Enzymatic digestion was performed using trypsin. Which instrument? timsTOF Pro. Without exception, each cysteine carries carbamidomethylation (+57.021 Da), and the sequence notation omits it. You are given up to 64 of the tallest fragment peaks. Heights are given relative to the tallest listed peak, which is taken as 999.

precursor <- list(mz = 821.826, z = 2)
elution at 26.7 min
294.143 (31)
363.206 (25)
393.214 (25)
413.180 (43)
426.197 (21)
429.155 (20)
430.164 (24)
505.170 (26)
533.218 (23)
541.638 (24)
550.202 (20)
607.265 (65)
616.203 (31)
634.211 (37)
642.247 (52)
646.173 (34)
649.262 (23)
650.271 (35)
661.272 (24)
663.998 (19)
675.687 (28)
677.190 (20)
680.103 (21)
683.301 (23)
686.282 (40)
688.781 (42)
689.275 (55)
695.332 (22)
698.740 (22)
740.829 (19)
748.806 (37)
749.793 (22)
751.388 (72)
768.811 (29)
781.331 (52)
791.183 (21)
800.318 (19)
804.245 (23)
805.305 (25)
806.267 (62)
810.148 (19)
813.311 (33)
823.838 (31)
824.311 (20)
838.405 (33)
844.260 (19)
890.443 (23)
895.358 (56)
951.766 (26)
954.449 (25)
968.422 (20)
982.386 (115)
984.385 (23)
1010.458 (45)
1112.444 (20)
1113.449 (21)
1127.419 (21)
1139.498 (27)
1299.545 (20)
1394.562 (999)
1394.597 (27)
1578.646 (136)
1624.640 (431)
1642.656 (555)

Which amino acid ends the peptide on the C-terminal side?
Arginine (R).

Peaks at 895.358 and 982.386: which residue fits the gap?
The residue matching the gap of 87.028 is serine (S), residue mass 87.032.

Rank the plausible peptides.
M[+15.9949]TPWESCQDETSR, almost certain

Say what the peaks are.
| m/z | ion |
|---|---|
| 363.206 | y(3) |
| 413.180 | int. PWE |
| 505.170 | int. ESCQ |
| 607.265 | y(5) |
| 649.262 | y(10)++ |
| 661.272 | b(5) |
| 688.781 | y(11)-H2O++ |
| 689.275 | y(11)-NH3++ |
| 813.311 | parent-NH3++ |
| 895.358 | y(7) |
| 982.386 | y(8) |
| 1394.562 | y(11) |
| 1642.656 | parent |

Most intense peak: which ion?
What appears at m/z 1394.562 is y(11), namely the last 11 residues (PWESCQDETSR), charge 1+.